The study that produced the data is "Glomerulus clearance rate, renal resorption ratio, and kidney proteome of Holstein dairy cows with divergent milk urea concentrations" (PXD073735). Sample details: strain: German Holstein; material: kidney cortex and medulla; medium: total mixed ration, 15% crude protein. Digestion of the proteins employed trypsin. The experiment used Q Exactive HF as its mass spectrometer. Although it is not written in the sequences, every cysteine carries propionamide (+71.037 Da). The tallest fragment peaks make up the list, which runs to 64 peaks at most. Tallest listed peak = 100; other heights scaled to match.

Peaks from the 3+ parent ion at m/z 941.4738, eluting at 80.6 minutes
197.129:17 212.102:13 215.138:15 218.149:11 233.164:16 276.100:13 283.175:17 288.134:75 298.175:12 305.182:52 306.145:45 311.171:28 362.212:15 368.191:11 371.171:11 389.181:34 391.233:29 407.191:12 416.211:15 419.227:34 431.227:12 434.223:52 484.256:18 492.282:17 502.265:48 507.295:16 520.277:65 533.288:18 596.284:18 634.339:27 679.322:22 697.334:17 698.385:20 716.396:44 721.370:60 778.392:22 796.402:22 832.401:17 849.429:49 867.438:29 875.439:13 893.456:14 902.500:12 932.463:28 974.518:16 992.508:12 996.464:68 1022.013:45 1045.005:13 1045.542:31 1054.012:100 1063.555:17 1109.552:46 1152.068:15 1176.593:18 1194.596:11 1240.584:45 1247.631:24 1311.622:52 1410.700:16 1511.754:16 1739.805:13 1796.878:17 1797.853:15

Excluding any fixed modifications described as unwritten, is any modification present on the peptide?
Yes, it has oxidation on M20.

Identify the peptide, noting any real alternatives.
1. ASFITPVPGGVGPMTVAMLM(+15.99)QSTVESAK: 0.99

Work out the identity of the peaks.
ion	m/z
int. PV	197.129
int. PGG	212.102
int. IT	215.138
y2	218.149
int. M(+15.99)Q	276.100
b3-H2O	288.134
int. TPV	298.175
y3	305.182
b3	306.145
int. VPGG	311.171
int. PGGVG	368.191
int. LM(+15.99)Q	389.181
a4	391.233
y4-H2O	416.211
b4	419.227
y4	434.223
a5	492.282
b5-H2O	502.265
int. PVPGGV	507.295
b5	520.277
y5	533.288
y6	634.339
y13-NH3++	697.334
b7-H2O	698.385
b7	716.396
y7	721.370
y8-NH3	832.401
y8	849.429
y9-CH4SO	932.463
y9	996.464
y21-CH4SO++	1022.013
y21-H2O++	1045.005
y21++	1054.012
y10	1109.552
y23++	1152.068
y11-CH4SO	1176.593
y11	1240.584
y12-CH4SO	1247.631
y12	1311.622
y13	1410.700
y14	1511.754
y16	1739.805
y17	1796.878

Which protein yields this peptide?
C-1-tetrahydrofolate synthase, cytoplasmic (MTHFD1, A4FUD0), residues 265 to 292.

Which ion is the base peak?
m/z 1054.012 is y21++: the last 21 residues (PGGVGPMTVAMLMQSTVESAK), charge 2+.

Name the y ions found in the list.
y2, y3, y4, y5, y6, y7, y8, y9, y10, y11, y12, y13, y14, y16, y17, y21 and y23.